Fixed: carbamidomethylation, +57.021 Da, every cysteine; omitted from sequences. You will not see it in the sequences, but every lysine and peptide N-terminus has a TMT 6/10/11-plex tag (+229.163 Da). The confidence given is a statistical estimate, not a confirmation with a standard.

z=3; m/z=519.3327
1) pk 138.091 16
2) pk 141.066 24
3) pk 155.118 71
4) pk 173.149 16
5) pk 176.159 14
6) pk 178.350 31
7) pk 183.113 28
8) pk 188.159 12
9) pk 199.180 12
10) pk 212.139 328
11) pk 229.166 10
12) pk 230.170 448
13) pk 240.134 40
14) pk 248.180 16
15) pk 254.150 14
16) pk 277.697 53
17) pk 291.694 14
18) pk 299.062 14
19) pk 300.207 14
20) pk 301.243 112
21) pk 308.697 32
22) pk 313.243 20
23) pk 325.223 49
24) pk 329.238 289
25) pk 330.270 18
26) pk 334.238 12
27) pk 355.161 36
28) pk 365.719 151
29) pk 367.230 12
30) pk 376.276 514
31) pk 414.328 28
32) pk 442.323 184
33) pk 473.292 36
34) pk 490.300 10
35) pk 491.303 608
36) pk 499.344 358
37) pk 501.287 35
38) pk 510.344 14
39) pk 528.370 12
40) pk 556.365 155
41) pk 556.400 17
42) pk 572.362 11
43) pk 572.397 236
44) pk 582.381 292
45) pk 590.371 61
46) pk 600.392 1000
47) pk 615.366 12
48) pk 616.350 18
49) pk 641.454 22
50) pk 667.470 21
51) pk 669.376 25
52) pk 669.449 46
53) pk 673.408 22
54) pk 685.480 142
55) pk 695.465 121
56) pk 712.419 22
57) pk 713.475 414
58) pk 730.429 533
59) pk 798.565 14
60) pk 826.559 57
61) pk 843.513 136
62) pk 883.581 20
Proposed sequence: VIGTLLGT[Dehydrated]VDK
Est. probability: 90%
Modifications: dehydration on T8; Chemical formula: C66[13C]8H128N14[15N]2O19; Calculated monoisotopic mass: 1554.9751 Da; Matched intensity: 85%; Observed mass: 1554.976 Da; Residues the ladder does not order: none
Identified fragments:
376.276 → y1 +K
491.303 → y2 +D
590.371 → y3 +V
673.408 → y4 +T[Dehydrated]
730.429 → y5 +G
365.719 → y5^2+
843.513 → y6 +L
329.238 → b1 +V
442.323 → b2 +I
499.344 → b3 +G
600.392 → b4 +T
713.475 → b5 +L
826.559 → b6 +L
883.581 → b7 +G
473.292 → y2-18
572.362 → y3-18
712.419 → y5-18
582.381 → b4-18
695.465 → b5-18
301.243 → a1
414.328 → a2
572.397 → a4
685.480 → a5
798.565 → a6
141.066 → internal GT[Dehydrated]
155.118 → internal T[Dehydrated]V-28
183.113 → internal T[Dehydrated]V
240.134 → internal GT[Dehydrated]V
254.150 → internal LGT[Dehydrated]
355.161 → internal GT[Dehydrated]VD
230.170 → cleaved tag

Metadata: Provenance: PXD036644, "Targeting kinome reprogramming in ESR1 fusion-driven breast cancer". Organisms in this study: Homo sapiens and Mus musculus. Sample conditions: material: patient-derived xenograft tumor; clinical group: ER-positive breast cancer; fraction: 05. Protease for the digest: trypsin. Instrument: LTQ Orbitrap; fragmentation: HCD.